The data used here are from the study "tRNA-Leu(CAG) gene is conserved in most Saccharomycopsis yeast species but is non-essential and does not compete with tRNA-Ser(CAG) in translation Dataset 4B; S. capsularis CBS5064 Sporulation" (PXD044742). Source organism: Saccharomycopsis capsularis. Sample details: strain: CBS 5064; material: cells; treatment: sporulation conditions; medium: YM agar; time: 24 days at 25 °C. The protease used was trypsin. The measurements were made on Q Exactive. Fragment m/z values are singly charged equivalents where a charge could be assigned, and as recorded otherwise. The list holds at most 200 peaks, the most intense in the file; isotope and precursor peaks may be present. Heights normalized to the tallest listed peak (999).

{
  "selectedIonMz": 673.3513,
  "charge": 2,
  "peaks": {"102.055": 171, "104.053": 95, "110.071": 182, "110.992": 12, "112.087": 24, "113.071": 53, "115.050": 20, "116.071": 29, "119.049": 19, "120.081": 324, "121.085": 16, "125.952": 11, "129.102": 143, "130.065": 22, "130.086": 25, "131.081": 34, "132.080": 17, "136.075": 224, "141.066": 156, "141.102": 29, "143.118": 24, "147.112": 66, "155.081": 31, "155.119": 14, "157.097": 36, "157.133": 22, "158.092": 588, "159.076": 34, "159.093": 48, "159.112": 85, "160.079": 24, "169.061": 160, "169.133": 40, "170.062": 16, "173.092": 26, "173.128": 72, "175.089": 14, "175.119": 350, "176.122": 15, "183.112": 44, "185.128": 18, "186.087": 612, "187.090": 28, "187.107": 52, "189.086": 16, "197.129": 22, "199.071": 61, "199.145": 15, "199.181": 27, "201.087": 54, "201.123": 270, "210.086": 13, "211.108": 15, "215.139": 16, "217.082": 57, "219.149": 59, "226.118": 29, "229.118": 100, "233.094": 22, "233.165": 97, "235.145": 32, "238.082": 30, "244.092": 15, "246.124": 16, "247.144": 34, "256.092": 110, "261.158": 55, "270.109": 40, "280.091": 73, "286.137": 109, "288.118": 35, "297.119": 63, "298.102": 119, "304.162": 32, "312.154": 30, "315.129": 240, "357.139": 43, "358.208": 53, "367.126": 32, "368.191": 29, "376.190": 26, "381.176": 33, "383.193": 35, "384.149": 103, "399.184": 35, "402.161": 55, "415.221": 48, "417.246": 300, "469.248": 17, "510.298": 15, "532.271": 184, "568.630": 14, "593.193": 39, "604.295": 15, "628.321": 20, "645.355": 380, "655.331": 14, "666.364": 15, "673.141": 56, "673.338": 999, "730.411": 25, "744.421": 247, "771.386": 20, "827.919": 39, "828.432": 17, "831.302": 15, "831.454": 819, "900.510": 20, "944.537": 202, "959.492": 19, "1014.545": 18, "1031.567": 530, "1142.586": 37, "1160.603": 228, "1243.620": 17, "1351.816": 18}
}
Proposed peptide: NAESLTVLEIEQ
Match probability: 0.75
Observed mass: 1344.688 Da
Marked peaks: 102.055: Imm-E; 158.092: a2; 169.061: b2-NH3; 170.062: b2-NH3 isotope; 173.092: AE-CO internal; 173.128: SL-CO internal; 183.112: SL-H2O internal; 186.087: b2; 187.090: b2 isotope; 189.086: ES-CO internal; 197.129: LT-H2O internal; 199.071: ES-H2O internal; 201.087: AE internal; 201.123: SL internal; 215.139: LT internal; 217.082: ES internal; 270.109: AES-H2O internal; 288.118: AES internal; 297.119: b3-H2O; 298.102: b3-NH3; 315.129: b3; 384.149: b4-H2O; 402.161: b4; 730.411: y6; 828.432: b8; 831.454: y7; 944.537: y8; 1014.545: y9-NH3; 1031.567: y9; 1142.586: y10-H2O; 1160.603: y10